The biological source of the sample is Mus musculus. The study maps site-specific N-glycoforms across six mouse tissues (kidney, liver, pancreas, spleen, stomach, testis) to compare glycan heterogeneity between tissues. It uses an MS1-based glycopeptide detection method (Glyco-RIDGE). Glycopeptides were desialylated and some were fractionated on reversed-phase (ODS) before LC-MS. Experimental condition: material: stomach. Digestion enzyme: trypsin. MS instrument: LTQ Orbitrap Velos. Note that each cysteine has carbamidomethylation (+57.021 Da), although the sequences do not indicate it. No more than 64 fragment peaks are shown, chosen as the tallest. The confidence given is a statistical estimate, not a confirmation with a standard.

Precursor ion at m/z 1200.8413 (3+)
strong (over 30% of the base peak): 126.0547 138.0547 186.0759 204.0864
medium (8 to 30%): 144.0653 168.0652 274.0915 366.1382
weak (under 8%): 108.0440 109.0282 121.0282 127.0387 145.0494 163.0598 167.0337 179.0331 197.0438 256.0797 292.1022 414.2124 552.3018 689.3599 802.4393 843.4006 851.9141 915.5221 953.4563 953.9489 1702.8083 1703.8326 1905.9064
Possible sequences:
* DNATQEEILHYLEK, glycosylated (about 1898 Da of glycan, composition uncertain), probability 90%
Precursor neutral mass: 3599.502 Da
Fragment ions:
552.3018,y4
689.3599,y5
802.4393,y6
915.5221,y7
138.0547,HexNAc fragment
144.0653,HexNAc fragment
168.0652,HexNAc-2H2O
186.0759,HexNAc-H2O
204.0864,HexNAc
274.0915,NeuAc-H2O
292.1022,NeuAc
366.1382,HexHexNAc
851.9141,Y0²⁺
953.4563,Y1²⁺
1702.8083,Y0
1905.9064,Y1
414.2124,int(LHY)